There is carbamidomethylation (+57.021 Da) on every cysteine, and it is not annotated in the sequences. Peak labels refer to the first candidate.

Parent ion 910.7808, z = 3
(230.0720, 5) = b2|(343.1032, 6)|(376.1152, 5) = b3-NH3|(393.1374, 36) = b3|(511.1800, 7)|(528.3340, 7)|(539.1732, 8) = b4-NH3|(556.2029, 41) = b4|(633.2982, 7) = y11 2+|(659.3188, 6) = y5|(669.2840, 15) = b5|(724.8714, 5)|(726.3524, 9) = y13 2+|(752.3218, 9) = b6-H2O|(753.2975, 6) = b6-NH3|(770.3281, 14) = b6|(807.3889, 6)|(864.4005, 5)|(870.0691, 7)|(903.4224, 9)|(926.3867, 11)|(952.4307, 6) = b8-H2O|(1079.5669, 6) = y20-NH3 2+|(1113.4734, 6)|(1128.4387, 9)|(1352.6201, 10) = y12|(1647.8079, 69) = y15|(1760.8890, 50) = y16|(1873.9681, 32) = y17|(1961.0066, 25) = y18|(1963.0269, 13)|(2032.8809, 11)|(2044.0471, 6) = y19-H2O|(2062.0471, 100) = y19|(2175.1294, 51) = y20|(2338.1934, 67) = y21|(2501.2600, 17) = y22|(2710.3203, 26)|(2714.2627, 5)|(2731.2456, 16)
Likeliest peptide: NDYYLTSLIPVVSSSGLDFPSHYR (prob. 0.99)
Molecular formula: C125H184N30O39
Theoretical neutral mass: 2729.3337 Da
Error: -4.8 ppm
Share of listed intensity explained: 80%
Backbone bonds with an ion: 12 of 23
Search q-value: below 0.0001
Protein: Zona pellucida sperm-binding protein 4 (LOC116062580, A0A8D0AUX1)
Location: 388-411
Order not shown by the fragments: N1-D2, P10-V11, S14-F19, P20-R24

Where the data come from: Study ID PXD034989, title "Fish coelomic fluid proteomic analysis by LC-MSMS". Proteins were digested with trypsin. Note that the instrument was timsTOF Pro.